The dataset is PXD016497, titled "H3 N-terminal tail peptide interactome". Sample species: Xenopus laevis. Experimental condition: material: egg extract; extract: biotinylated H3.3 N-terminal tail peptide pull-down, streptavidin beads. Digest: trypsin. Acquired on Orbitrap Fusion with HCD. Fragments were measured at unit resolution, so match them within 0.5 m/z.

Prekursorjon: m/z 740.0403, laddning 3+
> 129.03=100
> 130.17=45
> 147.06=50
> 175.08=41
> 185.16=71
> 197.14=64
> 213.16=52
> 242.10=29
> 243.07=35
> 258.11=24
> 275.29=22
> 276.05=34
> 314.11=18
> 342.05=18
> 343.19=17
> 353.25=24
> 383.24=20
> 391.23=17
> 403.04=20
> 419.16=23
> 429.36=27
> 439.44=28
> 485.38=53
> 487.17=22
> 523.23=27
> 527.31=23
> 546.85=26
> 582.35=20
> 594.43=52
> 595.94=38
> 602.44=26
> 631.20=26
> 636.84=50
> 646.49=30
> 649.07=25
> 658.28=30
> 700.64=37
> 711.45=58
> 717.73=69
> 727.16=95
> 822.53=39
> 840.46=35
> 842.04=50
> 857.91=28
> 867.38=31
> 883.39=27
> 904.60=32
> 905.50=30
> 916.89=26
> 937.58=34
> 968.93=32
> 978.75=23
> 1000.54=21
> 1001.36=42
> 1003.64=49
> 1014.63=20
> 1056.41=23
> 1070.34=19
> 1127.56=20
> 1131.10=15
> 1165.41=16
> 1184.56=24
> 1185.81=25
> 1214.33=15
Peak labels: 147.06 -> y(1) +K, 275.29 -> y(2) +K, 485.38 -> y(4) +PL, 727.16 -> y(6) +LE, 840.46 -> y(7) +I, 1127.56 -> y(10) +GTE, 1184.56 -> y(11) +G, 658.28 -> y(12)(2+) +M, 439.44 -> y(12)(3+), 1003.64 -> y(18)(2+), 213.16 -> b(2) +LV, 602.44 -> b(5) +NQM(ox), 867.38 -> b(16)(2+), 129.03 -> y(1)-18, 258.11 -> y(2)-17, 185.16 -> a(2)
Peptide call: LVNQM(ox)DADMGGTEILEPLKK (highly likely); or LVNQMDADM(ox)GGTEILEPLKK (less likely)
Modifications: oxidation on M5
Elemental formula: C94H160N24O33S2
Share of listed intensity explained: 33%
Cleavages seen: 10 of 19
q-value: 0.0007
Protein's organism: Xenopus laevis
Observed mass: 2217.099 Da
Order not shown by the fragments: L1-V2, N3-M5, D6-D8, G11-E13, L15-E16, P17-L18